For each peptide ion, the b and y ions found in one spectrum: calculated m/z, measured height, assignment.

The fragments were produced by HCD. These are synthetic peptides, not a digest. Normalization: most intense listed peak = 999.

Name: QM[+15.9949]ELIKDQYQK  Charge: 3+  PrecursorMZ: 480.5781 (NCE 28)
147.113 180 y1
275.171 50 y2
276.101 40 b2
405.144 40 b3
405.211 739 y6^2
438.235 180 y3
461.753 789 y7^2
518.228 90 b4
518.295 480 y8^2
566.293 140 y4
582.817 999 y9^2
631.312 30 b5
647.311 100 b10^2
656.334 150 y10^2
681.320 539 y5
809.415 350 y6
922.499 90 y7

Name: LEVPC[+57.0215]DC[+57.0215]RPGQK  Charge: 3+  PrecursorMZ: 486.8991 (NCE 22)
243.134 460 b2
342.202 90 b3
373.192 50 y6^2
510.721 20 y8^2
559.247 999 y9^2
608.782 779 y10^2
673.303 180 y11^2
745.377 20 y6

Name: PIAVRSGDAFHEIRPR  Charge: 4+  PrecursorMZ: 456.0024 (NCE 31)
175.119 40 y1
211.144 50 b2
271.182 160 y4^2
272.172 30 y2
282.181 10 b3
335.703 10 y5^2
404.233 50 y6^2
477.767 10 y7^2
513.286 150 y8^2
513.943 60 y13^3
537.622 999 y14^3
541.357 20 y4
575.317 789 y15^3
642.826 40 y11^2
670.399 20 y5

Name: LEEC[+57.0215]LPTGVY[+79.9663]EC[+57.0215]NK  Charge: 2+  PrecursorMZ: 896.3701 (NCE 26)
147.113 20 y1
243.134 110 b2
372.177 50 b3
421.186 20 y3
532.207 150 b4
574.228 80 y9^2
645.291 160 b5
793.259 100 y5
949.349 100 y7
1050.396 70 y8
1147.449 999 y9
1260.533 70 y10
1420.564 20 y11
1549.606 20 y12